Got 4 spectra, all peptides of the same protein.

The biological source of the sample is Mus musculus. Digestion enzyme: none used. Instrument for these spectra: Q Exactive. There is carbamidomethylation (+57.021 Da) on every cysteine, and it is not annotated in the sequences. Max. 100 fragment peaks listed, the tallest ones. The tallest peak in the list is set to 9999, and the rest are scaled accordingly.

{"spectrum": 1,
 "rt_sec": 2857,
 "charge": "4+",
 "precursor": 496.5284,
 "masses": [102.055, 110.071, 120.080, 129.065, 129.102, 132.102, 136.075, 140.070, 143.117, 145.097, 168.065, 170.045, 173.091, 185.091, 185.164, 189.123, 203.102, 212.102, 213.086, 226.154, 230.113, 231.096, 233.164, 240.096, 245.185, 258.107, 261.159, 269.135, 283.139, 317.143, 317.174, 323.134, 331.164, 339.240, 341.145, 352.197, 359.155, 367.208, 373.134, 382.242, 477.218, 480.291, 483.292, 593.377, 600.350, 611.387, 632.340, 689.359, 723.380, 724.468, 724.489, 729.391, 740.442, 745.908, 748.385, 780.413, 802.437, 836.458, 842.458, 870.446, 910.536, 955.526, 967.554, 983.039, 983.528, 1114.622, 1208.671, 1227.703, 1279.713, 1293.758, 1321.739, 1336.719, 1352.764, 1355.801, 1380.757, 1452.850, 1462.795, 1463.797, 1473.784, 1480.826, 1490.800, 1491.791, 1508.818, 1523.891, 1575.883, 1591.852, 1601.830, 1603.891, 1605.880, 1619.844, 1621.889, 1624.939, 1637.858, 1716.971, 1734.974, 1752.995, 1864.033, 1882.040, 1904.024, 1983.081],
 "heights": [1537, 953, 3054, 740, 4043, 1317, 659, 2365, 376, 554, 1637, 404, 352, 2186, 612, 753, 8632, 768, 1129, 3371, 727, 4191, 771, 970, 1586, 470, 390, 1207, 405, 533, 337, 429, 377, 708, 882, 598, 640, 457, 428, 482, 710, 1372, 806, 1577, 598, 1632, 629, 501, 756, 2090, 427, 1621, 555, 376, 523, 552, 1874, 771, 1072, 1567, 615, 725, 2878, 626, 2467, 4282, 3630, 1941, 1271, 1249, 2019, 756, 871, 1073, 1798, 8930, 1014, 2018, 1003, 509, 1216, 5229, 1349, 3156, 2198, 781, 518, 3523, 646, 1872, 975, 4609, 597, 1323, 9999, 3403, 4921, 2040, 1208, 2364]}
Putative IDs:
#1 TEQTAPKIFGGEIKTHIL (confident, 99%)
What each peak is:
immonium E	102.055
immonium H	110.071
immonium F	120.080
y1	132.102
internal TA-CO	145.097
internal TA	173.091
a2	203.102
internal QT-H2O	212.102
b2-H2O	213.086
internal PK	226.154
internal QT	230.113
b2	231.096
internal IF-CO	233.164
internal EQ-H2O	240.096
y2	245.185
internal EQ	258.107
internal IF	261.159
a3	331.164
internal PKI	339.240
b3-H2O	341.145
internal THI	352.197
b3	359.155
internal KTH	367.208
y3	382.242
internal IKTH	480.291
y4	483.292
y5-H2O	593.377
internal PKIFGG	600.350
y5	611.387
y6	724.468
y8	910.536
y9	967.554
y10	1114.622
y11	1227.703
y12	1355.801
y13	1452.850
y14	1523.891
y15	1624.939
y16-H2O	1734.974
y16	1752.995
y17-H2O	1864.033
y17	1882.040
parent	1983.081

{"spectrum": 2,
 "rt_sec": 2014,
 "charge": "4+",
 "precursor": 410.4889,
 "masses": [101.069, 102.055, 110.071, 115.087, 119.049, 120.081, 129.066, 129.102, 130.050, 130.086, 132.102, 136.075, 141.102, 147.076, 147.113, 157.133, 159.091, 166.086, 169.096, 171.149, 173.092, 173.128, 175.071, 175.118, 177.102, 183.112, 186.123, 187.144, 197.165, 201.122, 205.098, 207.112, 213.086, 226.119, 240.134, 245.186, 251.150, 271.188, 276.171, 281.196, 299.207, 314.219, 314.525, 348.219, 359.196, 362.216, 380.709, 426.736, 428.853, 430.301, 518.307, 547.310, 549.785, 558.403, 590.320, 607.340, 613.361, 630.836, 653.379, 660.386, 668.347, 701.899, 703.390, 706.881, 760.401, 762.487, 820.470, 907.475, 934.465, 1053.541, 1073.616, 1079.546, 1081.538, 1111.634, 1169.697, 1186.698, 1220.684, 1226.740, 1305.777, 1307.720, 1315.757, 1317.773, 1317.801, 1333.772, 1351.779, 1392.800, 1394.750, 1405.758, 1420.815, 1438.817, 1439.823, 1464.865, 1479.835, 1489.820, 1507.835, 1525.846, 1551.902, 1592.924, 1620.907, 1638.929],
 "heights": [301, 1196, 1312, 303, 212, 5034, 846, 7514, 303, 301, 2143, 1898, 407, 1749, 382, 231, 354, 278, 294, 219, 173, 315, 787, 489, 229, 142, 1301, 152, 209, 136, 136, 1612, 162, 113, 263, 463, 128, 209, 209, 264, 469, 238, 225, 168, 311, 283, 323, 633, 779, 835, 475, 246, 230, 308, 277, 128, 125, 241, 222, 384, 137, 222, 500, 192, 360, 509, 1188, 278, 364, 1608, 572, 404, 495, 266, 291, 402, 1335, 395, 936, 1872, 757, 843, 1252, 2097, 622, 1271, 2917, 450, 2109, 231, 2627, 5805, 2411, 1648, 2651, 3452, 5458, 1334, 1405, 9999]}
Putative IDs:
#1 SSFKRAAEGFKGKIL (confident, 99%)
What each peak is:
immonium E	102.055
immonium F	120.081
y1	132.102
a2	147.076
b2	175.071
y3++	187.144
y2	245.186
y5-NH3++	271.188
internal GKI	299.207
internal KGK	314.219
y4	430.301
y7	762.487
b9	934.465
a10	1053.541
b10	1081.538
y12	1317.801
b13	1394.750
y13	1464.865
a14	1479.835
b14-H2O	1489.820
b14	1507.835
y14	1551.902
parent	1638.929

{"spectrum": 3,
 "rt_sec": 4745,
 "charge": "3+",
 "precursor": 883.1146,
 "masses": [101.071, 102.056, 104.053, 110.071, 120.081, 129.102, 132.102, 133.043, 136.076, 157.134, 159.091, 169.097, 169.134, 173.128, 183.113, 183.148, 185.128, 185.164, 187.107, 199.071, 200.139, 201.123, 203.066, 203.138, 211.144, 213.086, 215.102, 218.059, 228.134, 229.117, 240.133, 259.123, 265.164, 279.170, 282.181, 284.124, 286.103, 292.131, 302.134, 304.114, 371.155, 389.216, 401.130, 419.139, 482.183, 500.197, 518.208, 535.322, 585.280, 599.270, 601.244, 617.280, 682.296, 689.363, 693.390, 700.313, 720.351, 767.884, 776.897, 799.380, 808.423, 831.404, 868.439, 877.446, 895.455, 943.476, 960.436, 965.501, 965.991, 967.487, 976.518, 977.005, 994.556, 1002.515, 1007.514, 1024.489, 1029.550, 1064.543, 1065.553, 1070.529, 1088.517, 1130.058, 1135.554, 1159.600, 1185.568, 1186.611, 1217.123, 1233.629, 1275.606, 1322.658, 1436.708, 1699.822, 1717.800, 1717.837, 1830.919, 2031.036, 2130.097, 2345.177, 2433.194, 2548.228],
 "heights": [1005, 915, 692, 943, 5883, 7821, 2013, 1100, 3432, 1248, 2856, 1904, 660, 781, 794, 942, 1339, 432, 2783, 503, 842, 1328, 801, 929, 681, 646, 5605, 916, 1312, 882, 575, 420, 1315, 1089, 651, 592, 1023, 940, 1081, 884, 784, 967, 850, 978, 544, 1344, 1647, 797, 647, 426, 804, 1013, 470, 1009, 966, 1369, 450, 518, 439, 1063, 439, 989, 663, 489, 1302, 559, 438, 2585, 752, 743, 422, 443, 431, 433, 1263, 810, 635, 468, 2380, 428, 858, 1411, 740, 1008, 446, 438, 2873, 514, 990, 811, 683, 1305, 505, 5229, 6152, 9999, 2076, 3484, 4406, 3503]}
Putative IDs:
#1 VDSSEVTVIGFFKDVESDSAKQFL (fairly confident, 90%)
What each peak is:
immonium Q	101.071
immonium E	102.056
immonium F	120.081
y1	132.102
internal VT-CO	173.128
internal VT-H2O	183.113
a2	187.107
internal AK	200.139
internal VT	201.123
internal DS	203.066
b2	215.102
internal EV	229.117
y2	279.170
b3-H2O	284.124
internal SSE-H2O	286.103
b3	302.134
internal SSE	304.114
b4-H2O	371.155
y3-H2O	389.216
internal DSSE	419.139
b5-H2O	500.197
b5	518.208
y4	535.322
b6-H2O	599.270
b6	617.280
y6	693.390
b7-H2O	700.313
b8-H2O	799.380
y7	808.423
y8	895.455
y17++	965.501
y18-NH3++	1007.514
y9	1024.489
y19++	1065.553
y22++	1217.123
y15-H2O	1699.822
y15	1717.837
y16	1830.919
y18	2031.036
y19	2130.097
y22	2433.194
y23	2548.228

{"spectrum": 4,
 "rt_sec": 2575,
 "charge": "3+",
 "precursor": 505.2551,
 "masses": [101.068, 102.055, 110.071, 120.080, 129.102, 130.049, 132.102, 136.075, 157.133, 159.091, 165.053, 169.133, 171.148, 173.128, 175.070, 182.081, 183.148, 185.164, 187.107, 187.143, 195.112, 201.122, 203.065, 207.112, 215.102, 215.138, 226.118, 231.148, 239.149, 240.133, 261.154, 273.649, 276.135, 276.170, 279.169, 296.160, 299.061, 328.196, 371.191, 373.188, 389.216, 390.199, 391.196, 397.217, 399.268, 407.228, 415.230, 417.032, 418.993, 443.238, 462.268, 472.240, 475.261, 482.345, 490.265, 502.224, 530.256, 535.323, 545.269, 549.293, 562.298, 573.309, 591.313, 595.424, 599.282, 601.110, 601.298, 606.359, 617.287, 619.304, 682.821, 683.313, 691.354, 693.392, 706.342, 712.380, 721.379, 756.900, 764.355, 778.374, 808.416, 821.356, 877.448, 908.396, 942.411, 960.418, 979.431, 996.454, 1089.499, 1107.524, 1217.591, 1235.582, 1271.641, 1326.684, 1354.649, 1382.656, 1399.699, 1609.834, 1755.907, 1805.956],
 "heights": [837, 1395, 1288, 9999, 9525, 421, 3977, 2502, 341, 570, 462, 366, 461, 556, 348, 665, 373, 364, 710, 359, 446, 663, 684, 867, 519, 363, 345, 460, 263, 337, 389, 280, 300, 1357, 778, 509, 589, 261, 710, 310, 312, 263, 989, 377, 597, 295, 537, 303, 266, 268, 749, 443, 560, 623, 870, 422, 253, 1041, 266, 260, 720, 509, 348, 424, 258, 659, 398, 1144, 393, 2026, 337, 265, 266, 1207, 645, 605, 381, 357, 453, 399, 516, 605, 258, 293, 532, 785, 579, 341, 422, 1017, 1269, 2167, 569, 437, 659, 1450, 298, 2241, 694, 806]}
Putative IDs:
#1 FKDVESDSAKQFL (confident, 98%)
What each peak is:
immonium E	102.055
immonium F	120.080
y1	132.102
internal SD-CO	175.070
internal DV-CO	187.107
internal SD	203.065
internal DV	215.102
internal QF	276.135
b2	276.170
y2	279.169
internal AKQ	328.196
b3-H2O	373.188
y3-H2O	389.216
y3-NH3	390.199
b3	391.196
y3	407.228
internal SAKQ	415.230
a4	462.268
internal KDVE	472.240
internal AKQF	475.261
b4	490.265
y4	535.323
a5	591.313
b5-H2O	601.298
y5	606.359
b5	619.304
b12-H2O++	682.821
b12-NH3++	683.313
y6	693.392
b6	706.342
y7	808.416
b8	908.396
b9	979.431
b10	1107.524
b11	1235.582
b12	1382.656

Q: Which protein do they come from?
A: Protein disulfide-isomerase (P4hb, P09103).

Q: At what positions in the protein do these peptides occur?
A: VDSSEVTVIGFFKDVESDSAKQFL (152-175), FKDVESDSAKQFL (163-175), TEQTAPKIFGGEIKTHIL (243-260), SSFKRAAEGFKGKIL (275-289).

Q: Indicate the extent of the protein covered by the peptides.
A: 11% of the protein: 57 of 509 residues.